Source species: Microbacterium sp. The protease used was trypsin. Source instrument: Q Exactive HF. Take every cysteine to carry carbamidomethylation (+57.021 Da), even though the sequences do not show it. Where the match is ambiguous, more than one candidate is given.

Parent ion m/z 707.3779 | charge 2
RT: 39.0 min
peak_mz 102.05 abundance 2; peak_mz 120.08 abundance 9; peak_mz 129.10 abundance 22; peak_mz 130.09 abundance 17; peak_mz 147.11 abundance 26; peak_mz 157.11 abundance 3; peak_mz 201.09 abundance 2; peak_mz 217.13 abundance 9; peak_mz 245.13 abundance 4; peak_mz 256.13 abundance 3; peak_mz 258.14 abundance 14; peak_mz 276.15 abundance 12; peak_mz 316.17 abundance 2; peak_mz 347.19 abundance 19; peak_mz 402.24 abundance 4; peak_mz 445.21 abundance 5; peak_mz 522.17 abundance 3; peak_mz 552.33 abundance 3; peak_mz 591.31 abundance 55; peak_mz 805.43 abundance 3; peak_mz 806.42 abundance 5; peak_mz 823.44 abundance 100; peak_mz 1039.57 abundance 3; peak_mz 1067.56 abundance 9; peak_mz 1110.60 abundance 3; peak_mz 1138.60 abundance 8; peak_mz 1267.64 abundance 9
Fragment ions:
823.44 → b8
591.31 → y5
147.11 → y1
129.10 → y1-H2O
347.19 → y3
130.09 → y1-NH3
258.14 → y2-H2O
276.15 → y2
1067.56 → b10
120.08 → imm(F)
1267.64 → b12
217.13 → int PF-CO
1138.60 → b11
806.42 → b8-NH3
445.21 → int PFAE
245.13 → int PF
552.33 → b5
805.43 → b8-H2O
1039.57 → a10
102.05 → imm(E)
201.09 → int AE
316.17 → int PFA
What it could be:
1. RPAVQVGDPFAEK (prob. 0.90)
Mods: none | Formula: C63H100N18O19 | Monoisotopic mass: 1412.7412 Da | Intensity explained: 95% | Bond coverage: 5 of 12 | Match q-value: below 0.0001 | Observed mass: 1412.741 Da